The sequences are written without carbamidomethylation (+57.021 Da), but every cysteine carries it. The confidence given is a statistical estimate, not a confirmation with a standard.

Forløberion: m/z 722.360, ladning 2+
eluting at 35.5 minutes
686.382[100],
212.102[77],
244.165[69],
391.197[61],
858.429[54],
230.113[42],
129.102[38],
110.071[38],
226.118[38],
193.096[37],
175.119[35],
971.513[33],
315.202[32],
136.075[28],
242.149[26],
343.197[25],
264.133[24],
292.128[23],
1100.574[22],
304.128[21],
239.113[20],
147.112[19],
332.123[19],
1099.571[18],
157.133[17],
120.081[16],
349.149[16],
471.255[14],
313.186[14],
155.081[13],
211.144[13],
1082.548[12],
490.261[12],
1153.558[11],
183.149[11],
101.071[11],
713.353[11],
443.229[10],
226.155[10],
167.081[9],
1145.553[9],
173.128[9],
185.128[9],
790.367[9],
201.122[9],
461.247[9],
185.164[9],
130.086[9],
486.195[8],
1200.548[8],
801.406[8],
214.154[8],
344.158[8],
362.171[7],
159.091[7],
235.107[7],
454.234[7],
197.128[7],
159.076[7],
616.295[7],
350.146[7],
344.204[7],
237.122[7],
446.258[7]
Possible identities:
#1 HTAADLLEYADPK, probability 90%
PTMs: none; Calculated mass: 1442.7042 Da; Bonds covered: 3 of 12; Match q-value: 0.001
Identified fragments:
mz,ion
147.11,y1
244.17,y2
239.11,b2
1200.55,b11
129.10,y1-H2O
130.09,y1-NH3
226.16,y2-H2O
713.35,p-H2O++
110.07,imm H
136.08,imm Y

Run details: Source organism: Arabidopsis thaliana. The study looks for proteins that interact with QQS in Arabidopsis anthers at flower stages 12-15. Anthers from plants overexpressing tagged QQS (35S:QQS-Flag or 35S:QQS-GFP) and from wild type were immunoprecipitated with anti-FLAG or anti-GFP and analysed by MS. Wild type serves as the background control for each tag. Sample details: material: anthers; time: flower stage 12-15; genotype: QQS overexpression (35S:QQS-Flag); extract: anti-FLAG immunoprecipitation. Digest: trypsin. The fragmentation method was HCD, and the measurements were made on LTQ.